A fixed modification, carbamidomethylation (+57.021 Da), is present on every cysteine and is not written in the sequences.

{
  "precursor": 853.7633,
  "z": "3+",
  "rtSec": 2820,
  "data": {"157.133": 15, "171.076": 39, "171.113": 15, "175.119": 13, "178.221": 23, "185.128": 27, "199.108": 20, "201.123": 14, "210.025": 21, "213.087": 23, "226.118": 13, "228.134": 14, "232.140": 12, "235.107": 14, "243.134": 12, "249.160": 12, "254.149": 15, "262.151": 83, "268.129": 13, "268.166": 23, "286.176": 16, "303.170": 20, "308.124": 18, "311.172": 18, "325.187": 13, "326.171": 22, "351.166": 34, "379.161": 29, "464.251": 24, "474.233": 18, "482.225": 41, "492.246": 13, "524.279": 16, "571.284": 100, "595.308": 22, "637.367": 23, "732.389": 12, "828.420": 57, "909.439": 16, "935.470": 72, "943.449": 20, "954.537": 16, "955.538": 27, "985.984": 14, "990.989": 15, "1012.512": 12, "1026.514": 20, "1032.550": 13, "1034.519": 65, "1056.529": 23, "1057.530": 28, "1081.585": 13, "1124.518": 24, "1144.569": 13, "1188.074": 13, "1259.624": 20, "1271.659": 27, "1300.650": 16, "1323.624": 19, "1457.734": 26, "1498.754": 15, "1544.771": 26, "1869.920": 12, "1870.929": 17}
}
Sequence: IASGYPTPDISWSKLDGSLPPDSR
Reliability: 99%
Chemical formula: C114H175N29O38; Precursor error: +1.1 ppm; Backbone bonds with an ion: 15 of 23; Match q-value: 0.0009; Protein match: Basement membrane-specific heparan sulfate proteoglycan core protein (HSPG2, P98160); Protein positions: 3597-3620; Taxon: Homo sapiens; Neutral mass: 2558.268 Da
Peak assignments:
mz,ion
157.133,a2
171.113,int(PT-CO)
175.119,y1
185.128,b2
199.108,int(PT)
201.123,int(IS)
213.087,int(PD)
254.149,b3-H2O
262.151,y2
308.124,int(SGY)
311.172,b4-H2O
326.171,int(PDI)
379.161,int(ASGY)
464.251,a5
474.233,y4
492.246,b5
571.284,y5
828.420,y8
935.470,y17(2+)
943.449,y9
985.984,y18(2+)
1034.519,y19(2+)
1056.529,y10
1057.530,y10 isotope
1144.569,y21(2+)
1188.074,y22(2+)
1271.659,y12
1457.734,y13
1544.771,y14
1869.920,y17
1870.929,y17 isotope

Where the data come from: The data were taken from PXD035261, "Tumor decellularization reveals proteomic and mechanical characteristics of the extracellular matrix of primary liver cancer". Sample species: Homo sapiens. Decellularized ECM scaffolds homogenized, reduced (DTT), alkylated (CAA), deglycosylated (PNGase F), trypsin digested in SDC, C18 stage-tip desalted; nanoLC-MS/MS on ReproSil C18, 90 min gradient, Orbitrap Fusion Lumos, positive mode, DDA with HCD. Digested with trypsin. Setup: Orbitrap Fusion Lumos, HCD.